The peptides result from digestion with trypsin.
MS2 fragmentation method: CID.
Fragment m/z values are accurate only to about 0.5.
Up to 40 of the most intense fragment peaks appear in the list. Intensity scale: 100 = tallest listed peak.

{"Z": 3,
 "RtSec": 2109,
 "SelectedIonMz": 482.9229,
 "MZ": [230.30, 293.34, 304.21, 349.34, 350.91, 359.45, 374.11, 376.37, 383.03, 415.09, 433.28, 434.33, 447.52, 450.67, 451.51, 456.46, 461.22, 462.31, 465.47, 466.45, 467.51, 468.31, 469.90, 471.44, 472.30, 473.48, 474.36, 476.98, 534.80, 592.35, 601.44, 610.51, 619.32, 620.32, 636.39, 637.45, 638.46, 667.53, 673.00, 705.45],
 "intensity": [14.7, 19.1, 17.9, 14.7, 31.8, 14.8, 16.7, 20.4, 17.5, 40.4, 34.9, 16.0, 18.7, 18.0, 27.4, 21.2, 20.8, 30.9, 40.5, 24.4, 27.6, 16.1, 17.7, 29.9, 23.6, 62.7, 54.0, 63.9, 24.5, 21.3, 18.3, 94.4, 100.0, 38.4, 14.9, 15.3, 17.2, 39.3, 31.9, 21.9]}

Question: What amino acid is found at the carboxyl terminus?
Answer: Arginine, R.

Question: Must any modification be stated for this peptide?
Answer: Yes. To report: a TMT 6/10/11-plex tag on K3.

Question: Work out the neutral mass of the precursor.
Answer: 1445.747 Da, which is the difference m/z − 1.00728 multiplied by 3.

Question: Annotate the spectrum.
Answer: 304.21 -> y2 | 433.28 -> y3 | 619.32 -> y4 | 374.11 -> y5^2 | 610.51 -> y7^2 | 667.53 -> y8^2 | 293.34 -> b3^2 | 350.91 -> b4^2 | 415.09 -> b5^2 | 476.98 -> precursor-H2O^3 | 620.32 -> y4 isotope

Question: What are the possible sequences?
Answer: LNK(+229.16)DQWEER
Match probability: 99%

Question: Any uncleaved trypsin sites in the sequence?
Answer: 1 missed: after K3.